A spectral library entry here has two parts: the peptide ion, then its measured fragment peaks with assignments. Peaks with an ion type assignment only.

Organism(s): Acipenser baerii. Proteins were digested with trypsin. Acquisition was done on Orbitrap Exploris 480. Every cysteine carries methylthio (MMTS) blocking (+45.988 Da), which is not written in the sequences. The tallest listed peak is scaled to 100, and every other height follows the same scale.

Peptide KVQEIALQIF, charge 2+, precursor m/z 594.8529
101.070   39 "Q immonium"
120.081   41 "F immonium"
166.086   33 "y1"
211.145   3 "b2-NH3"
214.155   13 "int(LQ-CO)"
228.134   2 "int(VQ)"
242.150   17 "int(LQ)"
279.171   21 "y2"
313.188   8 "int(ALQ)"
371.194   8 "int(QEI)"
442.232   9 "int(QEIA)"
467.258   4 "b4-H2O"
485.271   8 "b4"
570.360   6 "a5"
580.344   4 "b5-H2O"
598.355   22 "b5"
641.402   7 "a6"
651.376   7 "b6-H2O"
669.393   100 "b6"
782.476   57 "b7"
892.526   15 "b8-H2O"
910.536   52 "b8"
Reliability: firm

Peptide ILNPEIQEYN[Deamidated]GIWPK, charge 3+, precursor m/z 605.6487
136.075   93 "Y immonium"
159.091   30 "W immonium"
212.105   28 "int(NP)"
227.138   70 "y2-NH3"
244.164   100 "y2"
279.098   6 "int(YN[Deamidated])"
336.119   4 "int(YN[Deamidated]G)"
353.185   5 "int(EIQ-H2O)"
371.192   6 "int(EIQ)"
413.223   6 "y3-NH3"
430.244   49 "y3"
438.273   8 "b4"
454.231   18 "int(LNPE)"
468.245   15 "int(PEIQ)"
472.217   6 "int(N[Deamidated]GIW)"
550.279   13 "b5-NH3"
559.267   8 "y9-H2O^2+"
567.313   57 "b5"
597.290   14 "int(PEIQE)"
600.352   36 "y5"
663.368   8 "b6-NH3"
680.392   15 "b6"
715.377   94 "y6"
878.439   56 "y7"
989.474   12 "y8-H2O"
1007.483   31 "y8"
1248.619   7 "y10"
Reliability: firm

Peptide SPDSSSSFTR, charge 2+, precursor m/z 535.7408
157.097   41 "a2"
185.092   27 "b2"
203.065   3 "int(DS)"
213.087   23 "int(PD)"
259.140   3 "y2-NH3"
276.167   2 "y2"
300.122   20 "b3"
369.141   4 "b4-H2O"
387.151   4 "b4"
423.239   4 "y3"
456.175   3 "b5-H2O"
510.268   11 "y4"
597.299   28 "y5"
666.323   3 "y6-H2O"
684.332   40 "y6"
753.354   5 "y7-H2O"
771.363   71 "y7"
868.380   10 "y8-H2O"
886.391   100 "y8"
965.433   13 "y9-H2O"
983.443   44 "y9"
Reliability: firm